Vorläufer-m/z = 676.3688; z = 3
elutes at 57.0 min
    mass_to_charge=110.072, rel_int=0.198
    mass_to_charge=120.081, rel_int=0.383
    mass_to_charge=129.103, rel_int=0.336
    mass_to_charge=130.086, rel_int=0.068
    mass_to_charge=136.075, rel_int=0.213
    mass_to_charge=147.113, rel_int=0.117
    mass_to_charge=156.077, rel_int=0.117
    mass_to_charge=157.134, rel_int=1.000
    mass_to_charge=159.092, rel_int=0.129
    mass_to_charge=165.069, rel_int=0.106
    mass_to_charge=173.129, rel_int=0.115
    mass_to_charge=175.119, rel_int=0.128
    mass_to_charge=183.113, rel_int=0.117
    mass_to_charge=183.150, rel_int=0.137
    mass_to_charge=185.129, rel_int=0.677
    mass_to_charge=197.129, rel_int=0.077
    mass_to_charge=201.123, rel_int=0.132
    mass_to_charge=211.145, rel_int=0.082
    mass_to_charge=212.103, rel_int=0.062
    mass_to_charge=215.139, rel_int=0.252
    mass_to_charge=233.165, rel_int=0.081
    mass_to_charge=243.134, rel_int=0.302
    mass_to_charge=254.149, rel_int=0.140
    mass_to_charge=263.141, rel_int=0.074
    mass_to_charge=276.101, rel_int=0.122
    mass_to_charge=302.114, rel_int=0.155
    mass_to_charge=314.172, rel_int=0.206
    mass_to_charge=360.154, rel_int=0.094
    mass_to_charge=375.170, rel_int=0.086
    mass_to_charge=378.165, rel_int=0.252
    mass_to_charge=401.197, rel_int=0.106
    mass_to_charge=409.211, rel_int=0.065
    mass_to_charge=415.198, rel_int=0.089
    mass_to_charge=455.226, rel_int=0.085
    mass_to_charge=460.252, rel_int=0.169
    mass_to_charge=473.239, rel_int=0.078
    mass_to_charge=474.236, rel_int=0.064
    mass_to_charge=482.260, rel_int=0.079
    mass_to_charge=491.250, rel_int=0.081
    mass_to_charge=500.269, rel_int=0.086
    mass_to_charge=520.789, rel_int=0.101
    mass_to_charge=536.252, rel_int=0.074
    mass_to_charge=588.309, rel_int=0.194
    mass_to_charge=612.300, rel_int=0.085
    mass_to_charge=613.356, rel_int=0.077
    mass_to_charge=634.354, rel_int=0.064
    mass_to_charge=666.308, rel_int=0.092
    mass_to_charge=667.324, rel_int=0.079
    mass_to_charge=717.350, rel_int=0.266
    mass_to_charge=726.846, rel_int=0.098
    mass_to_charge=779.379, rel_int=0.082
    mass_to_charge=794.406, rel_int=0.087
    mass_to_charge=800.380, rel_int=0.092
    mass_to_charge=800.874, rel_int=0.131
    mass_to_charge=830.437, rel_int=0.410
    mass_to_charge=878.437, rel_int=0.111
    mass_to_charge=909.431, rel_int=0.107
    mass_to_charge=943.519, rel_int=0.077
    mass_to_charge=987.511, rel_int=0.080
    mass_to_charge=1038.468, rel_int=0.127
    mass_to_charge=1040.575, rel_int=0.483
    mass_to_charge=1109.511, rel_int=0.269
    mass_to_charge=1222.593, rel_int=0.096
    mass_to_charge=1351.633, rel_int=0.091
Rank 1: ISALEVVM[Oxidation]QPLLEQGVER
Conf.: 99%
Modifications: oxidation on M8
Chemical formula: C88H151N23O29S
Explained intensity: 28%
Stretches of unproven order: I1-S2, A3-V6, V7-Q9, G15-E17
Identified fragments: {"y_9": 1040.575, "y_7": 830.437, "y_6": 717.350, "internal ALE": 314.172, "y_5": 588.309, "y_4": 460.252, "b_3-H2O": 254.149, "b_2": 201.123, "y_1": 175.119, "b_2-H2O": 183.113, "a_2": 173.129, "y_9^2": 520.789, "internal VM[Oxidation]Q": 375.170, "b_9": 987.511, "b_6": 613.356, "y_8": 943.519, "internal VVM[Oxidation]Q": 474.236}

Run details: The sample was digested using trypsin. Instrument = Q Exactive; fragmentation = HCD.